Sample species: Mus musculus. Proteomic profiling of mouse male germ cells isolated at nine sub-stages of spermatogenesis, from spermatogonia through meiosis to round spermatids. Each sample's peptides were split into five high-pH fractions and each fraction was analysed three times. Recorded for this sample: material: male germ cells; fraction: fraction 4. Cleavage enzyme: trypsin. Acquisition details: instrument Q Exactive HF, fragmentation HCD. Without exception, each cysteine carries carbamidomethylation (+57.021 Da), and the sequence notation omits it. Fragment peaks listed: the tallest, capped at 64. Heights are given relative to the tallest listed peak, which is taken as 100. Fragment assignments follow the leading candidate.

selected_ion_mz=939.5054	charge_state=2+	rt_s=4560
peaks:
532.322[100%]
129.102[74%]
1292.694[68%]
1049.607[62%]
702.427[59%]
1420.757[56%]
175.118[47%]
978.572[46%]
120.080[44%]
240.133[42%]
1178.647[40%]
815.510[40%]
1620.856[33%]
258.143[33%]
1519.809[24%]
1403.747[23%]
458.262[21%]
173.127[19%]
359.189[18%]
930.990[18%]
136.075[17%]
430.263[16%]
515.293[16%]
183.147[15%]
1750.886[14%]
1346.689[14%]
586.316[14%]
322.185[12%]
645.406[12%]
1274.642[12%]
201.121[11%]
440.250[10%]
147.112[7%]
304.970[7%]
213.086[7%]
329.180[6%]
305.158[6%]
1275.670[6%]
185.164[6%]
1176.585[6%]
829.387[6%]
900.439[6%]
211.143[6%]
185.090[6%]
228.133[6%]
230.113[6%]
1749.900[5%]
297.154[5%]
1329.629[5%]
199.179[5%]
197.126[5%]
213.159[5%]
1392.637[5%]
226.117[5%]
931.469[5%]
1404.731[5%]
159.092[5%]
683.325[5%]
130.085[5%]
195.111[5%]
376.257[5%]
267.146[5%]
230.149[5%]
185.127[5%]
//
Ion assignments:
* 175.118 = y1
* 322.185 = y2
* 532.322 = y4
* 645.406 = y5
* 702.427 = y6
* 815.510 = y7
* 978.572 = y8
* 1049.607 = y9
* 1178.647 = y10
* 1292.694 = y11
* 1420.757 = y12
* 1519.809 = y13
* 1620.856 = y14
* 1749.900 = y15
* 258.143 = b2
* 359.189 = b3
* 458.262 = b4
* 586.316 = b5
* 900.439 = b8
* 1176.585 = b10
* 1346.689 = b12
* 305.158 = y2-NH3
* 515.293 = y4-NH3
* 1275.670 = y11-NH3
* 240.133 = b2-H2O
* 440.250 = b4-H2O
* 683.325 = b6-NH3
* 230.149 = a2
* 430.263 = a4
* 930.990 = precursor-NH3²⁺
* 173.127 = internal TV-CO
* 183.147 = internal LP-CO
* 201.121 = internal TV
* 211.143 = internal LP
* 228.133 = internal VQ
* 329.180 = internal TVQ
* 120.080 = imm. F
* 136.075 = imm. Y
Ranking:
1. KETVQNEAYLGLPIFR	99%
Modified residues: none | Formula: C86H136N22O25 | Monoisotopic mass: 1877.0047 Da | Precursor mass error: -4.5 ppm | Bond coverage: 14 of 15 | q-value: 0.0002 | From protein: Splicing factor YJU2 (Yju2, Q9D6J3) | Protein positions: 60-75 | Neutral mass: 1876.996 Da | Residues the ladder does not order: P13-I14